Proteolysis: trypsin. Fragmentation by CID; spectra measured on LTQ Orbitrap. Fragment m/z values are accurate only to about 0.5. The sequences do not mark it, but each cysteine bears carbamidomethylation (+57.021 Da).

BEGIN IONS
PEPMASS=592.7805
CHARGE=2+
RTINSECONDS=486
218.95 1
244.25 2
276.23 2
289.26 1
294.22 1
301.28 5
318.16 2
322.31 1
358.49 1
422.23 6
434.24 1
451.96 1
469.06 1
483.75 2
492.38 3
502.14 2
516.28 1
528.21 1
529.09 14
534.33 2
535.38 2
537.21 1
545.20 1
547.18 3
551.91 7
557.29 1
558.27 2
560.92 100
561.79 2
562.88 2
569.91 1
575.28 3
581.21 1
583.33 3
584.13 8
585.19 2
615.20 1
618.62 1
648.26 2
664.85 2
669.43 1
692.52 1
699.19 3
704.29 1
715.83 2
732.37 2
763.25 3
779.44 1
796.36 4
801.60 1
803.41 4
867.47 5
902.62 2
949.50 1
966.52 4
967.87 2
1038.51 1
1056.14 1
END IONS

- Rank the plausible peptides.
  AM(ox)VACVDKM(ox)K - secure

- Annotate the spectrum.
  y3 422.23
y7 867.47
y8 966.52
y6 796.36
b7 763.25
y8^2 483.75
b6 648.26
y2-H2O 276.23

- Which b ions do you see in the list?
  b6 and b7.

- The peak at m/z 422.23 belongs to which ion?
  m/z: 422.23 | Ion: y3 | Description: the last 3 residues (KMK), charge 1+

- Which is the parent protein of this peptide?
  Hydroxylamine reductase (hcp_1, A0A1F2PKQ6, Acetobacterium wieringae), residues 81 to 90 (other genes whose proteins hold it: 1).